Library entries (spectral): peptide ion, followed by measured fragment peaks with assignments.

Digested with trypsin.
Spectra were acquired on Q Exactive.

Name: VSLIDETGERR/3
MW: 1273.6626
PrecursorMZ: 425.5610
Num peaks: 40
130.086 15
136.075 20
147.112 16
157.133 13
158.092 14 y1-NH3
159.112 14 a2
173.128 17
175.118 82 y1
185.092 28
187.107 13 b2
201.123 13
213.086 26
214.421 14
245.076 8
303.195 10
303.213 7
309.668 11 y5++
342.128 9
345.210 8
365.185 8 y6-H2O++
374.189 46 y6++
428.297 10
431.703 40 y7++
437.212 15
441.256 10
456.291 21
462.229 10
488.245 21 y8++
508.250 28
519.288 21
529.271 37
544.787 15 y9++
588.302 30 y10++
619.280 12
632.373 10
637.292 50
642.356 18
706.299 16
752.318 100
845.373 7 y7-NH3
Estimated probability: 99%